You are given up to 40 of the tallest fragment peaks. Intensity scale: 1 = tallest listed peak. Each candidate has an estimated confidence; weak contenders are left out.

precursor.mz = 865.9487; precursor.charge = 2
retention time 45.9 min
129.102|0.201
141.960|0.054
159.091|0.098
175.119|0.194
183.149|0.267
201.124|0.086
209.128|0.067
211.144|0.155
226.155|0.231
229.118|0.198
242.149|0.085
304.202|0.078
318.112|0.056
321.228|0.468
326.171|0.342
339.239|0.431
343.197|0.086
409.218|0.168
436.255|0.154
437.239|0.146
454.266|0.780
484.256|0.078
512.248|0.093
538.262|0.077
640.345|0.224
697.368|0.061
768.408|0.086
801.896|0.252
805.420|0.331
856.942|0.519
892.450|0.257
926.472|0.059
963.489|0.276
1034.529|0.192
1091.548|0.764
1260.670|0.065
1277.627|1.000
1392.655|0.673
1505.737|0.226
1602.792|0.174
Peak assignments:
  175.119 y1 +R
  409.218 y3 +SF
  538.262 y4 +Q(+0.98)
  805.420 y7 +PAV
  892.450 y8 +S
  963.489 y9 +A
  1034.529 y10 +A
  1091.548 y11 +G
  1277.627 y12 +W
  1392.655 y13 +D
  1505.737 y14 +I
  1602.792 y15 +P
  801.896 y15^2+
  226.155 b2 +KP
  339.239 b3 +I
  454.266 b4 +D
  640.345 b5 +W
  697.368 b6 +G
  768.408 b7 +A
  926.472 b9 +AS
  209.128 b2-NH3
  321.228 b3-H2O
  436.255 b4-H2O
  437.239 b4-NH3
  856.942 p-H2O^2+
  183.149 internal PI-CO
  201.124 internal ID-CO
  211.144 internal PI
  229.118 internal ID
  326.171 internal PID
  512.248 internal PIDW
  159.091 immonium W
Candidates:
  KPIDWGAASPAVQ(+0.98)SFR - high
Modified residues: deamidation on Q13; Elemental formula: C79H119N21O23; Calculated mass: 1729.8788 Da; Precursor mass error: +2.4 ppm; Intensity explained: 93%; Backbone bonds with an ion: 12 of 15; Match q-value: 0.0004; Protein's organism: Homo sapiens; Observed mass: 1729.883 Da; Order not shown by the fragments: P10-V12, S14-F15

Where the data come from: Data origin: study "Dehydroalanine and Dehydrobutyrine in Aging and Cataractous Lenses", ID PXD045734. The specimen is from Homo sapiens. Conditions of this sample: material: lens fiber cells; extract: urea-insoluble fraction; lens region: outer nucleus. The proteins underwent trypsin digestion. The instrument in this experiment was Q Exactive; ions were fragmented by HCD.